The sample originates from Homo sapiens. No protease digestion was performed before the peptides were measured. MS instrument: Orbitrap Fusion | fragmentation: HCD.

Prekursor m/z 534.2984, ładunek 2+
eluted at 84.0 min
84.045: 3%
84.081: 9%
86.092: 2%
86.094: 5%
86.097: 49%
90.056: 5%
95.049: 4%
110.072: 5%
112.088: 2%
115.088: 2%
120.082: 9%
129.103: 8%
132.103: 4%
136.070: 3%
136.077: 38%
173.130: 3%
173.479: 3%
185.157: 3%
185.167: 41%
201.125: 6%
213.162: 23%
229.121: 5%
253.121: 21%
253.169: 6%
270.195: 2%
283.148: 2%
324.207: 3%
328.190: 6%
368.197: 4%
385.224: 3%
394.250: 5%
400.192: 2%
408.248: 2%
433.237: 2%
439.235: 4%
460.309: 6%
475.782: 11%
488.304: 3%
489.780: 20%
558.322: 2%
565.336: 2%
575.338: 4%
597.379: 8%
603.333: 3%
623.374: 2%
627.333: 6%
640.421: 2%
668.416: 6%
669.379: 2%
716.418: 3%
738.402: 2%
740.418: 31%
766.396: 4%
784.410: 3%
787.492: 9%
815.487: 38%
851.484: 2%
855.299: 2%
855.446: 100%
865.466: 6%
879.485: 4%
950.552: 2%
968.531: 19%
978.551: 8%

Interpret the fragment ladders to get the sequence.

Converting the precursor at m/z 534.2984 (2+) to neutral mass gives 1066.582 Da.

y series, read from the C-terminus, beginning at water plus a proton (19.018):
y1 90.056: +71.038 = A
y2 253.121: +163.065 = Y
y3 400.192: +147.071 = F
y5 627.333: +227.141 = a gap consistent with A + R, or L/I + N, or Q + V
y6 740.418: +113.085 = L/I
y7 855.446: +115.028 = D
y8 968.531: +113.085 = L/I
Intact peptide (MH+) less the final y ion: 99.06 = V

b ions: N-terminus first, starting mass one proton (1.007):
b2 213.162: +212.155 = a gap consistent with L/I + V
b3 328.190: +115.028 = D
b5 597.379: +269.189 = a gap consistent with L/I + R
b6 668.416: +71.037 = A
b7 815.487: +147.071 = F
b8 978.551: +163.064 = Y
From: last b ion; to: whole peptide (MH+ - H2O); difference: 71.03 = A

The complement of y 627.333 lies 156.12 from b 597.379: R

Record: peptide VLDLRAFYA, matched; mass 1066.581 Da, calculated. These steps cannot tell L from I.

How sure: 0.99
Identified fragments: 86.097 = Imm-L/I, 90.056 = y_1, 112.088 = Imm-R-NH3, 120.082 = Imm-F, 136.077 = Imm-Y, 185.167 = a_2, 201.125 = internal-LD-CO, 213.162 = b_2, 229.121 = internal-LD, 253.121 = y_2, 270.195 = internal-LR, 328.190 = b_3, 385.224 = internal-DLR, 400.192 = y_3, 408.248 = b_7^2+, 488.304 = internal-LRAF, 489.780 = b_8^2+, 597.379 = b_5, 627.333 = y_5, 640.421 = a_6, 668.416 = b_6, 740.418 = y_6, 787.492 = a_7, 815.487 = b_7, 855.446 = y_7, 950.552 = a_8, 968.531 = y_8, 978.551 = b_8